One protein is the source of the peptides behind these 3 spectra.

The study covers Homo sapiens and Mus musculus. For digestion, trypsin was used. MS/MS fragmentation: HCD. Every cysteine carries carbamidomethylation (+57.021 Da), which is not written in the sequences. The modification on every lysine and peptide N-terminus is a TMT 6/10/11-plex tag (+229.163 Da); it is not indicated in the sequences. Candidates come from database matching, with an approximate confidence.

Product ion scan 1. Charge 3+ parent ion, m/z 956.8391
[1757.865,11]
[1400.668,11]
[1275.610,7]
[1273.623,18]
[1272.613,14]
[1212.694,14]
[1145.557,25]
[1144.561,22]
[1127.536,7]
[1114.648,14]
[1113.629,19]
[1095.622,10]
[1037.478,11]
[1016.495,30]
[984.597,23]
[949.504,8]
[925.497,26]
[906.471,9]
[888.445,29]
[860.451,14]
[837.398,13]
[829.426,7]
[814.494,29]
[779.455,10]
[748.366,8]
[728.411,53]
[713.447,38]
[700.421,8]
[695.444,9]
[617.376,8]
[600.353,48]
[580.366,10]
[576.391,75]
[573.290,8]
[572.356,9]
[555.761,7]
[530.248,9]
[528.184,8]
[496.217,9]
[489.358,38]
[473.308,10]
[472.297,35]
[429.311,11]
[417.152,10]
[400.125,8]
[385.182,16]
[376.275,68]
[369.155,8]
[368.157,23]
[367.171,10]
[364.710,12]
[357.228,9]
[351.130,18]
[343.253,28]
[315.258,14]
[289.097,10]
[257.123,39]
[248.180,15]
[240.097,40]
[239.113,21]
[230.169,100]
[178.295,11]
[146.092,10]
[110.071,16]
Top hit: LEQQCQQQQQQVEGLTHSLK (99%)
Explained peaks:
110.071  imm. H
230.169  intact tag
239.113  internal TH
257.123  internal QQ
289.097  internal QC
315.258  a1
343.253  b1
357.228  y4^2
376.275  y1
385.182  internal QQQ
417.152  internal QQC
472.297  b2
489.358  y2
572.356  a3
576.391  y3
600.353  b3
695.444  y4-H2O
700.421  a4
713.447  y4
728.411  b4
814.494  y5
860.451  a5
888.445  b5
984.597  y7
1016.495  b6
1095.622  y8-H2O
1113.629  y8
1127.536  b7-NH3
1144.561  b7
1145.557  b7 isotope
1212.694  y9
1272.613  b8
1273.623  b8 isotope
1400.668  b9

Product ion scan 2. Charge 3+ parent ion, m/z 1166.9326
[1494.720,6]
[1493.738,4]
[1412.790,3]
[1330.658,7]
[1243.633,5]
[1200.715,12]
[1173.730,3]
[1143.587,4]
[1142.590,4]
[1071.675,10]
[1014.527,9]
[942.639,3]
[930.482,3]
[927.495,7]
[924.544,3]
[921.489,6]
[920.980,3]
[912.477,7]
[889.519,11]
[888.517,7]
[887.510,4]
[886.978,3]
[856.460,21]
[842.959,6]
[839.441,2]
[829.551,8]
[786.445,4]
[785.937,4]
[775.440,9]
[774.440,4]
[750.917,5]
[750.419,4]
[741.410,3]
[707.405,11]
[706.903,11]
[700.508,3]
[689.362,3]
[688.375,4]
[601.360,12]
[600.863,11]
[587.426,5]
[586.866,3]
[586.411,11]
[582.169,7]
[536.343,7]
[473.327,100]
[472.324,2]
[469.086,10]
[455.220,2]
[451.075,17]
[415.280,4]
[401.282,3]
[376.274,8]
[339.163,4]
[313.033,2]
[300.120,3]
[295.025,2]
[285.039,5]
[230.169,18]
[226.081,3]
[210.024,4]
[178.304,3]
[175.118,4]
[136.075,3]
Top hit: KLELEEPDSANSSFYSTQSAPASQANLR (99%)
Explained peaks:
136.075  imm. Y
175.118  y1
230.169  intact tag
300.120  internal PDS
415.280  b3^2
455.220  internal PASQA
536.343  b5^2
587.426  b1
600.863  b6^2
601.360  b6^2 isotope
688.375  y6
700.508  b2
706.903  b8^2
707.405  b8^2 isotope
750.419  b9^2
750.917  b9^2 isotope
785.937  b10^2
786.445  b10^2 isotope
829.551  b3
839.441  y8-NH3
842.959  b11^2
856.460  y8
920.980  b13-H2O^2
921.489  b13-H2O^2 isotope
927.495  y9
942.639  b4
1014.527  y10
1071.675  b5
1142.590  y11
1143.587  y11 isotope
1200.715  b6
1243.633  y12
1330.658  y13
1412.790  b8
1493.738  y14

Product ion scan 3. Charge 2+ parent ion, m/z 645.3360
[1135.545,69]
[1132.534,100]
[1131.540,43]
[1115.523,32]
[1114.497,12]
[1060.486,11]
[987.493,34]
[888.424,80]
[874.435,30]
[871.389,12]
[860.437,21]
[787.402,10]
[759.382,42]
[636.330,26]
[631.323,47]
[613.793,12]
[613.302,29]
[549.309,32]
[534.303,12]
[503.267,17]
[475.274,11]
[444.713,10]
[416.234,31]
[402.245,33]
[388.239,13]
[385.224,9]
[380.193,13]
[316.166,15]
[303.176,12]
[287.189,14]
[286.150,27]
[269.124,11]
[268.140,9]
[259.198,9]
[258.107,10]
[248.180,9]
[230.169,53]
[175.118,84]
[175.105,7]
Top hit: GESQQEVQR (99%)
Explained peaks:
175.118  y1
230.169  intact tag
258.107  internal QE
259.198  a1
286.150  y2-NH3
287.189  b1
303.176  y2
388.239  a2
402.245  y3
416.234  b2
475.274  a3
503.267  b3
631.323  b4
636.330  precursor-H2O^2
759.382  b5
787.402  y6
871.389  b6-NH3
874.435  y7
888.424  b6
987.493  b7

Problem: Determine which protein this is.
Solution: Nuclear mitotic apparatus protein 1 (Numa1, E9Q7G0, Mus musculus).